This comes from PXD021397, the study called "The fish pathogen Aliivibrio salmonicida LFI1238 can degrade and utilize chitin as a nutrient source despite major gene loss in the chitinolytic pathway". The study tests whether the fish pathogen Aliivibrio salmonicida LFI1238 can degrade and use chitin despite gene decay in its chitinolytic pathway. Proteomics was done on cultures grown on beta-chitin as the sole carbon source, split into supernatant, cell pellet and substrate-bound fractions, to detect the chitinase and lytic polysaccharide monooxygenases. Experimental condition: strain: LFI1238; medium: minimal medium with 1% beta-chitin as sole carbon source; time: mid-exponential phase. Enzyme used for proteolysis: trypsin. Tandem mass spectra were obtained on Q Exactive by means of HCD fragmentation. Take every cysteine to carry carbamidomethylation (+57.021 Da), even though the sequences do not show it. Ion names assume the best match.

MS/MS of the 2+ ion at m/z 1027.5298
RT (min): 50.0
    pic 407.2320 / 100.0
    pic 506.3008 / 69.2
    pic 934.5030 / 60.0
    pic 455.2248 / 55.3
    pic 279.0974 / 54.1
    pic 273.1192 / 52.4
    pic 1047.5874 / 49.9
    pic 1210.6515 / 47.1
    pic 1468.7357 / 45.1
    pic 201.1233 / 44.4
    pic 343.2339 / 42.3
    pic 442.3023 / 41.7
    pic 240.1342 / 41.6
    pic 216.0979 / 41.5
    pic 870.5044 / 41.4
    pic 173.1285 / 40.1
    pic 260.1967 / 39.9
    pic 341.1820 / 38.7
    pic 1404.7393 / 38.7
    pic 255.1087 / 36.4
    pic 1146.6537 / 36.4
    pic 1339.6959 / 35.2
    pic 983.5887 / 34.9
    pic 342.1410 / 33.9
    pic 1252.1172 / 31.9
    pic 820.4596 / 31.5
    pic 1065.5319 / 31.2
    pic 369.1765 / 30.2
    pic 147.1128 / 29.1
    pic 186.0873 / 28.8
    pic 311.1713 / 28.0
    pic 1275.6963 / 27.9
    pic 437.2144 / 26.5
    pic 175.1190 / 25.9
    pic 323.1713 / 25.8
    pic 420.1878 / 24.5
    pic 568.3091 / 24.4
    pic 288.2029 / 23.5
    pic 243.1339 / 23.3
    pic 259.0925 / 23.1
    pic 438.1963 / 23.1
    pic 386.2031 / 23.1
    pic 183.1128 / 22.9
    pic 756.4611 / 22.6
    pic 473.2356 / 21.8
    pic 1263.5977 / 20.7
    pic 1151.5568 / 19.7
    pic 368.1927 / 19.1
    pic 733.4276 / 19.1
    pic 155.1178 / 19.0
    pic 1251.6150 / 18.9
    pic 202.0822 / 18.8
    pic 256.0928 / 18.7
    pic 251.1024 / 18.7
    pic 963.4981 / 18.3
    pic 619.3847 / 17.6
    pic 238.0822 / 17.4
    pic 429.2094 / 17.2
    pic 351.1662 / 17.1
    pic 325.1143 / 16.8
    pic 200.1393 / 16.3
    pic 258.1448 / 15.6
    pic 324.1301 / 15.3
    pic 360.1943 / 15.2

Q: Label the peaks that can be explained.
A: 147.1128 -> y1 +K, 260.1967 -> y2 +L, 407.2320 -> y3 +M[Oxidation], 506.3008 -> y4 +V, 619.3847 -> y5 +I, 733.4276 -> y6 +N, 820.4596 -> y7 +S, 934.5030 -> y8 +N, 1047.5874 -> y9 +L, 1210.6515 -> y10 +Y, 1339.6959 -> y11 +E, 1468.7357 -> y12 +E, 201.1233 -> b2 +LS, 386.2031 -> b4 +QG, 473.2356 -> b5 +S, 343.2339 -> y3-CH4SO, 442.3023 -> y4-CH4SO, 756.4611 -> y7-CH4SO, 870.5044 -> y8-CH4SO, 983.5887 -> y9-CH4SO, 1146.6537 -> y10-CH4SO, 1275.6963 -> y11-CH4SO, 1404.7393 -> y12-CH4SO, 183.1128 -> b2-H2O, 311.1713 -> b3-H2O, 368.1927 -> b4-H2O, 369.1765 -> b4-NH3, 455.2248 -> b5-H2O, 568.3091 -> b6-H2O, 173.1285 -> a2, 186.0873 -> internal QG, 202.0822 -> internal NS, 216.0979 -> internal SQ, 240.1342 -> internal GSI-H2O, 243.1339 -> internal IE, 255.1087 -> internal SQG-H2O, 258.1448 -> internal GSI, 259.0925 -> internal EE, 273.1192 -> internal SQG, 360.1943 -> internal IVM[Oxidation], 429.2094 -> internal LNSN

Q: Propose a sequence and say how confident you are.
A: LSQGSIEEYLNSNIVM[Oxidation]LK
Match confidence: confident, 99%
Next best: none close